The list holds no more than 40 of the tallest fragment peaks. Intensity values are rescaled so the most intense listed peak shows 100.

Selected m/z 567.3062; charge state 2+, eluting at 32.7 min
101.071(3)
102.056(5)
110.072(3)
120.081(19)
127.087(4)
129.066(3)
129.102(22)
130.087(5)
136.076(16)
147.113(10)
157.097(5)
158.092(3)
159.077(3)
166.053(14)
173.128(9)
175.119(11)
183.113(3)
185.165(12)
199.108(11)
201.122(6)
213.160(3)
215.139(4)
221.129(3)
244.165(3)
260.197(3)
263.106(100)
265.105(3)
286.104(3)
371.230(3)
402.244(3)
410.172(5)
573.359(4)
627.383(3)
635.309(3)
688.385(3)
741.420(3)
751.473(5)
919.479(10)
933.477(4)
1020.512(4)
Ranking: {"ISSSADALEIK": "99%"}
Modified residues: none | Formula: C48H84N12O19 | Calculated mass: 1132.5976 Da | Error: +0.2 ppm | Intensity explained: 25% | Backbone bonds with an ion: 6 of 10 | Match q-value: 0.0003 | Source protein: Thioredoxin domain-containing protein (PHATR_10518, B5Y5U2) | Location: 23-33
Identified fragments: 102.056 (imm. E), 129.102 (y(1)-H2O), 130.087 (y(1)-NH3), 147.113 (y(1)), 173.128 (a(2)), 183.113 (b(2)-H2O), 201.122 (b(2)), 260.197 (y(2)), 371.230 (y(3)-H2O), 573.359 (y(5)), 688.385 (y(6)), 741.420 (y(7)-H2O), 933.477 (y(9)), 1020.512 (y(10))

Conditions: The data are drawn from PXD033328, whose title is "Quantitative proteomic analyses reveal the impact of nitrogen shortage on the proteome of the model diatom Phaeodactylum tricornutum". Sample origin: Phaeodactylum tricornutum. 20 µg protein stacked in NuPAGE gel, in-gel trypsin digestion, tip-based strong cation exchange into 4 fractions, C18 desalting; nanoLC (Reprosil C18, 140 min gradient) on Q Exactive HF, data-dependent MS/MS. The sample: strain: Pt1 CCMP2561; material: cells; time: 7 days. Enzyme used for proteolysis: trypsin. MS instrument: Q Exactive HF | fragmentation: HCD.